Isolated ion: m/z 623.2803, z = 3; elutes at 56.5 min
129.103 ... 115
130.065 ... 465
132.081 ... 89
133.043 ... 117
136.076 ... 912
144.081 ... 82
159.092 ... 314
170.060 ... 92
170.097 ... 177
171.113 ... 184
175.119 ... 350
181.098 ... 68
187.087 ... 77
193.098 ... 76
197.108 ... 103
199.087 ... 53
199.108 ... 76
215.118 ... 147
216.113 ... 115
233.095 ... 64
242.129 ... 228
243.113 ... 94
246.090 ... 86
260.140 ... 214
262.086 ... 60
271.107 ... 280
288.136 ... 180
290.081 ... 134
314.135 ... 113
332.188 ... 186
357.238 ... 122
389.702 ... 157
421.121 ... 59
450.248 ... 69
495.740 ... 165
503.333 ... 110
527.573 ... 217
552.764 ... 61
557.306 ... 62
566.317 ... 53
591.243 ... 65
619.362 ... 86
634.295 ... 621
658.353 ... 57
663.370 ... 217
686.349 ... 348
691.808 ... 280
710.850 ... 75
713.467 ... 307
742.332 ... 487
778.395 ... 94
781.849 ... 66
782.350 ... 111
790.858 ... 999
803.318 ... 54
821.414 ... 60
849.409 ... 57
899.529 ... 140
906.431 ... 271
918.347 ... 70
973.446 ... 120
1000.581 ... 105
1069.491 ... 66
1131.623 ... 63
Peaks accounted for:
136.076	imm. Y
159.092	imm. W
171.113	internal-TP-CO
175.119	y(1)+
181.098	internal-TP-H2O
199.108	internal-TP
260.140	a(2)+
288.136	b(2)+
314.135	internal-PTD
332.188	y(5)++
389.702	y(6)++
495.740	y(8)++
527.573	y(13)+++
552.764	y(9)++
591.243	internal-PTDYN
634.295	y(10)++
663.370	y(5)+
691.808	y(11)++
742.332	y(12)++
778.395	y(6)+
781.849	y(13)-H2O++
782.350	y(13)-NH3++
790.858	y(13)++
973.446	y(8)-NH3+
Top candidate: WTPTDYNPDDFANRR, 90%
Mods: none | Molecular formula: C82H114N24O27 | Calculated monoisotopic mass: 1866.8285 Da | Share of listed intensity explained: 56% | Bond coverage: 9 of 14 | Source protein: Glycine dehydrogenase (decarboxylating) (gcvP, A1B4J2) | Neutral mass: 1866.819 Da | Residues whose order the peaks leave open: W1-T2, P8-D9, F11-R14
Looks chimeric with: RIETGEYGYC[Carbamidomethyl]EMTGEPISLKR (4+, m/z 623.05): y(4)+ 503.333, b(5)+ 557.306, b(6)+ 686.349, y(6)+ 713.467, b(7)+ 849.409, y(8)+ 899.529, b(8)+ 906.431, y(9)+ 1000.581, b(9)+ 1069.491, y(10)+ 1131.623

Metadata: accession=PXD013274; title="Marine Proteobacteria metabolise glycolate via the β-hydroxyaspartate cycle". Species: Paracoccus denitrificans PD1222. Recorded for this sample: strain: PD1222; material: cells; time: mid-exponential phase; extract: SDS lysate, tryptic peptides (SP3). Proteolysis was carried out with trypsin. The instrument used was Q Exactive.